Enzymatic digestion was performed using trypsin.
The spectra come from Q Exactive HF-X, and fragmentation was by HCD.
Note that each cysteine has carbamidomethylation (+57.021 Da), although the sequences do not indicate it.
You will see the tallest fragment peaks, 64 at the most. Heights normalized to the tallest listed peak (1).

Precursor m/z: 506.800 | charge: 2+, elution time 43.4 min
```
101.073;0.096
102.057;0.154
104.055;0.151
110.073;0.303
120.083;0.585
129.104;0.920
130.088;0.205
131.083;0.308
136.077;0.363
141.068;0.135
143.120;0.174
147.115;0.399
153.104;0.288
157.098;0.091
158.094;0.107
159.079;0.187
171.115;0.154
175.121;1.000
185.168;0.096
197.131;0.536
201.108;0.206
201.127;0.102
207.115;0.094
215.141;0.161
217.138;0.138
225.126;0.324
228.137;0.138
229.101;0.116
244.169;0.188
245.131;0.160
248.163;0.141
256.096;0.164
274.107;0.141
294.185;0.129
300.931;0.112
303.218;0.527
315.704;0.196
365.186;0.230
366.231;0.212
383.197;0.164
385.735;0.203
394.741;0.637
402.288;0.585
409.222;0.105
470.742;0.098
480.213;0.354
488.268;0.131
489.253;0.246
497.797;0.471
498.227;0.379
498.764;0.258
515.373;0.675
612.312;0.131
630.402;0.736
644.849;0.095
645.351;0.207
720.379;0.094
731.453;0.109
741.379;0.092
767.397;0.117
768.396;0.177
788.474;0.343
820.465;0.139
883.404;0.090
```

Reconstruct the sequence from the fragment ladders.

Precursor record: m/z 506.800 | charge 2+ | neutral mass 1011.585 Da.

y-ion series, C-terminus onward, starting at 19.018 (water plus a proton):
y1 175.121: +156.103 = R
y2 303.218: +128.097 = K
y3 402.288: +99.070 = V
y4 515.373: +113.085 = L/I
y5 630.402: +115.029 = D
y6 731.453: +101.051 = T
y7 788.474: +57.021 = G
From the last y ion up to MH+: 224.12 = an open gap

b ladder, read from the N-terminal end, beginning with a proton (1.007):
b ion 225.126: +224.119 = an open gap
b ion 383.197: +158.071 = a gap that may be A + S, or G + T (this step gives no order)
b ion 498.227: +115.030 = D

Together the steps give <224.119>GTDLVKR, with each open stretch written as its mass. Any L could be I.

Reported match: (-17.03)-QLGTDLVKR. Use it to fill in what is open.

224.119 Da is (-17.03)-QL, whose residues add up to 224.116.
Whole peptide: calculated 1011.571 Da, measured 1011.585.

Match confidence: 99%
Peaks accounted for: 101.07 immonium Q, 131.08 int GT-CO, 141.07 int GT-H2O, 143.12 int LG-CO, 158.09 y1-NH3, 159.08 int GT, 171.12 int LG, 175.12 y1, 197.13 a2, 207.12 b2-H2O, 225.13 b2, 256.10 int GTD-H2O, 274.11 int GTD, 303.22 y2, 315.70 y5++, 365.19 b4-H2O, 366.23 y6++, 383.20 b4, 385.74 y7-H2O++, 394.74 y7++, 402.29 y3, 480.21 b5-H2O, 497.80 parent-H2O++, 498.23 b5, 515.37 y4, 630.40 y5, 731.45 y6, 788.47 y7, 820.47 b8-H2O